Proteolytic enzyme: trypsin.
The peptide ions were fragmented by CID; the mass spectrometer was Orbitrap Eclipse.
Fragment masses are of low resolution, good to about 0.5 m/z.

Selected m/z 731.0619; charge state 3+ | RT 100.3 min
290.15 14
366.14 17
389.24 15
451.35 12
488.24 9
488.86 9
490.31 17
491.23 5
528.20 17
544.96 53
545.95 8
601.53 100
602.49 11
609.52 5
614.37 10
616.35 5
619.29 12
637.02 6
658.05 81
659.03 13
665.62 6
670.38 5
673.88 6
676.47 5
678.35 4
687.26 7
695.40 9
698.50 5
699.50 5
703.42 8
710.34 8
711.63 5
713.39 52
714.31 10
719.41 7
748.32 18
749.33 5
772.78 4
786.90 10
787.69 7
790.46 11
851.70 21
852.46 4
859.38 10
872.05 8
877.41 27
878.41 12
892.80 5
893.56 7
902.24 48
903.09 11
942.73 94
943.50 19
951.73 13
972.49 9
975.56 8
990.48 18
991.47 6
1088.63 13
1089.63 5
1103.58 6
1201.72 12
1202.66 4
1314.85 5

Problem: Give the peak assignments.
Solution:
- 290.15: y2
- 389.24: y3
- 488.24: b6++
- 490.31: y4
- 491.23: y4 isotope
- 544.96: b7++
- 601.53: b8++
- 619.29: y5
- 658.05: b9++
- 676.47: b3
- 713.39: b10-H2O++
- 748.32: y6
- 749.33: y6 isotope
- 786.90: b11++
- 851.70: b12++
- 859.38: y7-H2O
- 877.41: y7
- 878.41: y7 isotope
- 902.24: b13++
- 942.73: b14-H2O++
- 951.73: b14++
- 972.49: y8-H2O
- 975.56: b6
- 990.48: y8
- 991.47: y8 isotope
- 1088.63: b7
- 1089.63: b7 isotope
- 1103.58: y9
- 1201.72: b8
- 1202.66: b8 isotope
- 1314.85: b9

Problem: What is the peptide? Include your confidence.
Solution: [TMTpro]-LEELDALLLEEETVDR
Conf.: 99%

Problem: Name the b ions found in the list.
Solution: b3, b6, b7, b8, b9, b11, b12, b13 and b14.